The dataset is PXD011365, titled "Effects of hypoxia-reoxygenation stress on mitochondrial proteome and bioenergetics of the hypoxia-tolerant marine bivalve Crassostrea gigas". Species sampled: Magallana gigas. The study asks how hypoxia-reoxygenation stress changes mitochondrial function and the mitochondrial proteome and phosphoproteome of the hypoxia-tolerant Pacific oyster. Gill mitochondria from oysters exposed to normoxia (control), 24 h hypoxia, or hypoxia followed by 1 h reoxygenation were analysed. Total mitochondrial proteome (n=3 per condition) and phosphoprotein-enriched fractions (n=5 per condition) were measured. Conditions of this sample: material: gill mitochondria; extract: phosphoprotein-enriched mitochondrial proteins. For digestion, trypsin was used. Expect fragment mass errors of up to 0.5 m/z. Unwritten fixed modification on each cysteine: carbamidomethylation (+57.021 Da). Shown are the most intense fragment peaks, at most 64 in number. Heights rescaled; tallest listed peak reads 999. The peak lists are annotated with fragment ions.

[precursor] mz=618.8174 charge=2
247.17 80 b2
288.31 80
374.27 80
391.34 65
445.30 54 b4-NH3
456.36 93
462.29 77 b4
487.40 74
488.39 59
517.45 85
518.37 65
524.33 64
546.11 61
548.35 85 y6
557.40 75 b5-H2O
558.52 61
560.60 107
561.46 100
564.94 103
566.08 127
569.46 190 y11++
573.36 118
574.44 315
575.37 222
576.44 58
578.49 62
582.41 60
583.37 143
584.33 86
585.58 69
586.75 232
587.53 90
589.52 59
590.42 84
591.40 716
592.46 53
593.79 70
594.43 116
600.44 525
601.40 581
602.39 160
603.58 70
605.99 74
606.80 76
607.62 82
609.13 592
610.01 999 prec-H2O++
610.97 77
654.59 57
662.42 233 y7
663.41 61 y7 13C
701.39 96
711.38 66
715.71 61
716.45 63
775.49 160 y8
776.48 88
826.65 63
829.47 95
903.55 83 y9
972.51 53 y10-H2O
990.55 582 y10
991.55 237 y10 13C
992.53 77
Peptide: VM[Oxidation]SQINSGSGIK (99%)
Mods: oxidation on M2; Molecular formula: C50H89N15O19S; Mass error: +1.8 ppm; Share of listed intensity explained: 31%; Bonds covered: 6 of 11; Observed mass: 1235.620 Da; Stretches of unproven order: S7-K12